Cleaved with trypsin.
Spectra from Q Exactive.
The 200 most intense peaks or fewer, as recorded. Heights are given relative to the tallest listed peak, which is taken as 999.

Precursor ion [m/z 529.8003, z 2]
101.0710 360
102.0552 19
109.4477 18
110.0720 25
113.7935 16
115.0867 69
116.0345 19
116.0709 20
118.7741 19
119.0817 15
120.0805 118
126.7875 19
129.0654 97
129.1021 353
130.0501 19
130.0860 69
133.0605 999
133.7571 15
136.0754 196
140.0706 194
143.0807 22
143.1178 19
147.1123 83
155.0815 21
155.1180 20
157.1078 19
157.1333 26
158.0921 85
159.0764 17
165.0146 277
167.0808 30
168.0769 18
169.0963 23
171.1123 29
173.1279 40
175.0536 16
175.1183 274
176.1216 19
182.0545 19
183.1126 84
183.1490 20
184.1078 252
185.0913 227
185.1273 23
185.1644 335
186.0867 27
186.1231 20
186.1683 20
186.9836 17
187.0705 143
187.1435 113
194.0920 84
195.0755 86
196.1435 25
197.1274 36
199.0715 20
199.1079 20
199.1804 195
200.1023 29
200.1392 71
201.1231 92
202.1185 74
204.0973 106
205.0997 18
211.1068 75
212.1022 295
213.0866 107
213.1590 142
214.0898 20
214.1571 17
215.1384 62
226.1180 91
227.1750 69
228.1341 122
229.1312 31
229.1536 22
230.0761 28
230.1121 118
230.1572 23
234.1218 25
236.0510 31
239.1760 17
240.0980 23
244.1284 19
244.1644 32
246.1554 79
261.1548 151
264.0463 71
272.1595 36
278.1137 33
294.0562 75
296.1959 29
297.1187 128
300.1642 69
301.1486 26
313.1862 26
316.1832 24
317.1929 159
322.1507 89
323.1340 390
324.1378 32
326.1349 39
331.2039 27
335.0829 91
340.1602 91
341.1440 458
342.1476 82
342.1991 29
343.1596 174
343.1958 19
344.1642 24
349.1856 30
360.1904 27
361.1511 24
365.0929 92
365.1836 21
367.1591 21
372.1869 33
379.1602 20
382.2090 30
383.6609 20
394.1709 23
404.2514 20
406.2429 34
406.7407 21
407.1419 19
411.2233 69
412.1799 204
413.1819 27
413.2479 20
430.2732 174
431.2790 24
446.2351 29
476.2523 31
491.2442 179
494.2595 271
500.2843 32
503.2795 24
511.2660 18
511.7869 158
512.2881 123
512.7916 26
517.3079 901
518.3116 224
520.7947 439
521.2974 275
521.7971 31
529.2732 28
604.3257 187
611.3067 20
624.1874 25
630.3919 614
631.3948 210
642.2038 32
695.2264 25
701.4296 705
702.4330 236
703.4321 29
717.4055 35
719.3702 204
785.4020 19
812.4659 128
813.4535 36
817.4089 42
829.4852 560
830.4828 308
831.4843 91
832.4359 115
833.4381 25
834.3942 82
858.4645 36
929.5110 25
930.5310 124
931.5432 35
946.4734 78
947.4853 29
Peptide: QTQALSLAAR, confident, 99%
Modifications: none | Molecular formula: C44H79N15O15 | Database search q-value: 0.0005 | Precursor neutral mass: 1057.586 Da | Order taken from the database: none
Peak labels: y1 = 175.12 | y2 = 246.16 | y3 = 317.19 | y4 = 430.27 | y5 = 517.31 | y6 = 630.39 | y7 = 701.43 | y8 = 829.49 | y9 = 930.53 | b2 = 230.11 | b8 = 813.45 | y1-H2O = 157.11 | y1-NH3 = 158.09 | y2-NH3 = 229.13 | y3-NH3 = 300.16 | y4-NH3 = 413.25 | y5-NH3 = 500.28 | y8-NH3 = 812.47 | y8-H2O^2 = 406.24 | b2-H2O = 212.10 | b2-NH3 = 213.09 | b3-H2O = 340.16 | b3-NH3 = 341.14 | b4-NH3 = 412.18 | b6-H2O = 611.31 | a1 = 101.07 | a2 = 202.12 | precursor-H2O^2 = 520.79 | AA-CO internal = 115.09 | AA internal = 143.08 | AL-CO internal = 157.13 | LS-CO internal = 173.13 | LS-H2O internal = 183.11 | AL internal = 185.13 | QA internal = 200.10 | LS internal = 201.12 | ALS internal = 272.16 | TQA internal = 301.15 | QAL internal = 313.19 | SLAA internal = 343.20 | y1 13C = 176.12 | b2-NH3 13C = 214.09 | b3-NH3 13C = 342.15 | y8-H2O^2 13C = 406.74 | b4-NH3 13C = 413.18 | y4 13C = 431.28 | y5 13C = 518.31 | precursor-H2O^2 13C = 521.30 | precursor-H2O^2 13C2 = 521.80 | y6 13C = 631.39 | y7 13C = 702.43 | y7 13C2 = 703.43 | y8 13C = 830.48 | y8 13C2 = 831.48